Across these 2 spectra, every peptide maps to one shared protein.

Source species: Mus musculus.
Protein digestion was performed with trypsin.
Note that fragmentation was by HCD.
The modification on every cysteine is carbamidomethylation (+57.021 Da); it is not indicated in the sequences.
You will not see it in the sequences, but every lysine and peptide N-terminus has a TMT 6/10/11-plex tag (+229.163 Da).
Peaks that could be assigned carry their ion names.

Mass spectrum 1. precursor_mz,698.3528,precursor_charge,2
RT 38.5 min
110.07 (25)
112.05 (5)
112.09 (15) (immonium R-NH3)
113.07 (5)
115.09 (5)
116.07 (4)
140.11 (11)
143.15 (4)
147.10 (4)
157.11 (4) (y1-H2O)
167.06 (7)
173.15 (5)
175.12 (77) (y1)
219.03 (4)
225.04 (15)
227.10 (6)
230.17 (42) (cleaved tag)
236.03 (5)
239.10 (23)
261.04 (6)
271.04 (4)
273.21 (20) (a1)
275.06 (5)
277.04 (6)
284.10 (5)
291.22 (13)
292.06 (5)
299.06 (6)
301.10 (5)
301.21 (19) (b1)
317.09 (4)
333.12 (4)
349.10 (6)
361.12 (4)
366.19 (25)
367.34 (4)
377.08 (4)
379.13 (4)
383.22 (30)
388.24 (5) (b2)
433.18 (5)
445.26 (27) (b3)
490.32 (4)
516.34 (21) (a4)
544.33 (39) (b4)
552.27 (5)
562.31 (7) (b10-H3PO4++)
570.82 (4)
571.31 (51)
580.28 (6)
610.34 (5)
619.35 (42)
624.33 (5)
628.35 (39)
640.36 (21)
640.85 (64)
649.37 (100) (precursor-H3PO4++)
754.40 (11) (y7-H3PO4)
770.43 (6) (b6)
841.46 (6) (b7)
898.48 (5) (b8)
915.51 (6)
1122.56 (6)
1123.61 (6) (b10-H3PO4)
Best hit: ASGVPEAGS[Phospho]RR
Est. probability: 0.99

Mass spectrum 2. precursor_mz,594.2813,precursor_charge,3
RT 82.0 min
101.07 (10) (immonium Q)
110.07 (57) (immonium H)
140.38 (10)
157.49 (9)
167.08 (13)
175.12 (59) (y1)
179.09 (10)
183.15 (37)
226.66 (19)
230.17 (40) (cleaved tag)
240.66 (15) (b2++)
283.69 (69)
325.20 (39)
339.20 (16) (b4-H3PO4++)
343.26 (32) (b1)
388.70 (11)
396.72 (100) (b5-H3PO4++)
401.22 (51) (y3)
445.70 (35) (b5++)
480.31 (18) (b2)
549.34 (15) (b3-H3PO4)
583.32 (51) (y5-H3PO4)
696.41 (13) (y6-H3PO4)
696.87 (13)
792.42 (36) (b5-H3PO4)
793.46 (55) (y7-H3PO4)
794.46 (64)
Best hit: LHS[Phospho]QDPLLS[Phospho]PER
Est. probability: 0.99

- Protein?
  Protein shisa-6 (Shisa6, Q3UH99).

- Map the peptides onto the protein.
  ASGVPEAGSRR (67-77), LHSQDPLLSPER (426-437).

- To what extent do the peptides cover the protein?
  23 of the 525 residues, or 4%.